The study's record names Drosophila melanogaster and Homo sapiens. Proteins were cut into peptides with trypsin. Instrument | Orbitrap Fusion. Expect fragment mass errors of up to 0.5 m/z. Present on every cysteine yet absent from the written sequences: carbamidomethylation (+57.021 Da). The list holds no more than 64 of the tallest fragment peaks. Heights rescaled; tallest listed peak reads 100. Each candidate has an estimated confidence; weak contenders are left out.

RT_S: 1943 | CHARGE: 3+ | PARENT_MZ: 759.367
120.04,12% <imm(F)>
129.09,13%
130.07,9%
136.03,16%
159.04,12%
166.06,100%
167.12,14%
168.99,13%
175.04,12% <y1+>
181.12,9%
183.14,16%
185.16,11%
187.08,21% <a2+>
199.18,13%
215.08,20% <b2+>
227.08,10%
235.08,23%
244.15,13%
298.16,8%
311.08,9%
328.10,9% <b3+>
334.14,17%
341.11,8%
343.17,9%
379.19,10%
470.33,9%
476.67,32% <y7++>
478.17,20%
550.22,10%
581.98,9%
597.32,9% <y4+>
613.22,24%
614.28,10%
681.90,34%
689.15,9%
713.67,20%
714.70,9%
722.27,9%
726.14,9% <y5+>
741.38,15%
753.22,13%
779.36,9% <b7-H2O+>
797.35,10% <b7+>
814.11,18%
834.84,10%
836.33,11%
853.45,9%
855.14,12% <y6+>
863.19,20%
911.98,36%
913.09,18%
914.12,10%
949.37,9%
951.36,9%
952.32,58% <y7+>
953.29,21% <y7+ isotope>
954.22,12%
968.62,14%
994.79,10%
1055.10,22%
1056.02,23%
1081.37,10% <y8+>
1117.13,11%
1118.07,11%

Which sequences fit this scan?
TLIQELVNANVEPEEFCDR (prob. 99%)

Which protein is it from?
Transcription initiation factor TFIID subunit 4 (Taf4, P47825, Drosophila melanogaster), residues 321 to 339.

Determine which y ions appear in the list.
y1, y4, y5, y6, y7 and y8.

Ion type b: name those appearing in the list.
b2, b3 and b7.